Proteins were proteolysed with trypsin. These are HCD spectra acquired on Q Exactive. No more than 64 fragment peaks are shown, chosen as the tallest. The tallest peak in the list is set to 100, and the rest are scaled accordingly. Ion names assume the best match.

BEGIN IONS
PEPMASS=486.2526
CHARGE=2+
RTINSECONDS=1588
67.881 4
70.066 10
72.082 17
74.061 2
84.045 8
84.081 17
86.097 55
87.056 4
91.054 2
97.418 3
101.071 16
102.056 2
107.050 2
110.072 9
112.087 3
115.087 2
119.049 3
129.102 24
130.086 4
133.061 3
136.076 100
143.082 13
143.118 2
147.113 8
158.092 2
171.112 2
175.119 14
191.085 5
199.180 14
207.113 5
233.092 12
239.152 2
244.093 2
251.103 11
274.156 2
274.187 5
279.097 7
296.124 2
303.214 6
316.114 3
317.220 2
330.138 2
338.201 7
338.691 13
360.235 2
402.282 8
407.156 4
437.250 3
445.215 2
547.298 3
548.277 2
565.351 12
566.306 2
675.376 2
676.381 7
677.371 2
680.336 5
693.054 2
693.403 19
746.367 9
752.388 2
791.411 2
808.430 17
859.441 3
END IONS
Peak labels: 136.08 (immonium Y), 129.10 (y1-H2O+), 693.40 (y5+), 84.08 (immonium K-NH3), 72.08 (immonium V), 808.43 (y6+), 101.07 (immonium Q), 338.69 (y5-NH3++), 565.35 (y4+), 251.10 (a2+), 84.05 (immonium Q-NH3), 147.11 (y1+), 402.28 (y3+), 676.38 (y5-NH3+), 279.10 (b2+), 303.21 (y2+), 130.09 (y1-NH3+), 407.16 (b3+), 547.30 (internal QYVR), 112.09 (immonium R-NH3), 244.09 (internal DQ), 791.41 (y6-NH3+)
Proposed peptide: YDQYVRK
ID confidence: 0.99
Could also be: none
Molecular formula: C44H66N12O13 | Theoretical neutral mass: 970.4872 Da | Precursor mass error: +3.5 ppm | Backbone bonds with an ion: 6 of 6 | Precursor neutral mass: 970.491 Da | Cleavage: one end was not made by the enzyme | Residues the ladder does not order: none